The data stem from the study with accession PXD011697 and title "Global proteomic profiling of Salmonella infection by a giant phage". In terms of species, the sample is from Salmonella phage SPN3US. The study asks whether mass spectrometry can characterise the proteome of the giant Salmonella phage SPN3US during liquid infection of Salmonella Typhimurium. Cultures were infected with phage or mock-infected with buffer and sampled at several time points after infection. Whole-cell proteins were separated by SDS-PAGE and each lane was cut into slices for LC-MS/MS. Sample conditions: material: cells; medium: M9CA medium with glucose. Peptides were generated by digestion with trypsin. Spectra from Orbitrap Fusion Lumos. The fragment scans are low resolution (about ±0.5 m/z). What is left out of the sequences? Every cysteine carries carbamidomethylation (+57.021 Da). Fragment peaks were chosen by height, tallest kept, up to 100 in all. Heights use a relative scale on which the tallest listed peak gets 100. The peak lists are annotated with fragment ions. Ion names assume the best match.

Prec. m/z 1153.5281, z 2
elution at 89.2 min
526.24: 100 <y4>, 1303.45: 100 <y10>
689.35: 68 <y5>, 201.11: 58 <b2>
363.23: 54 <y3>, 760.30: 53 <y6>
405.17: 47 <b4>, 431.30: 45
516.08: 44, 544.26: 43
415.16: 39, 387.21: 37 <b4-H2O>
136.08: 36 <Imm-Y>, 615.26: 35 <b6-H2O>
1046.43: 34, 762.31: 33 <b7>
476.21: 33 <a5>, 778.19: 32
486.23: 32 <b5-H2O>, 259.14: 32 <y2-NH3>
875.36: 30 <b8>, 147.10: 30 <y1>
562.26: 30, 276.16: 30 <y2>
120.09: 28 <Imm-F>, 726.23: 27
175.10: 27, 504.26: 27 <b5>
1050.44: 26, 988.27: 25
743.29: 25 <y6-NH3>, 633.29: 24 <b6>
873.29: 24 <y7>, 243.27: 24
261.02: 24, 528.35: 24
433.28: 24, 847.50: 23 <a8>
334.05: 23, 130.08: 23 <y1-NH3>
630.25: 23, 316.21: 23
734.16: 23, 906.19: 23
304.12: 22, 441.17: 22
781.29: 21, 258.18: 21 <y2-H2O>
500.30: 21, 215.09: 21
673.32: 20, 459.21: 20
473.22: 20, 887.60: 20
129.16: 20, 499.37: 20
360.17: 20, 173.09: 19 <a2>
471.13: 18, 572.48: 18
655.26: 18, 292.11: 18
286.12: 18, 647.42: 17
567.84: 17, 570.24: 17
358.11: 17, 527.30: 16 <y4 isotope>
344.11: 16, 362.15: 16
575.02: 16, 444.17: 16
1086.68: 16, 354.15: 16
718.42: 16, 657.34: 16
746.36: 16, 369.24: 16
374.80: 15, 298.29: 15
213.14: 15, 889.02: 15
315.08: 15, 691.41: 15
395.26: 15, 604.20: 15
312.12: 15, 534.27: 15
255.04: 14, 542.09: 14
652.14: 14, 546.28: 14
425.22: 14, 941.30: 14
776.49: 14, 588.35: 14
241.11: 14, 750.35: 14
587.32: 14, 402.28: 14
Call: AEFGVEELQPW[Dioxidation]DIAYYSEK
Est. probability: 85%
Could also be: something unlisted - 15%
Modifications: dioxidation on W11 | Molecular formula: C106H148N22O36 | Monoisotopic mass: 2305.0427 Da | Mass error: -0.4 ppm | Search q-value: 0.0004 | Measured neutral mass: 2305.042 Da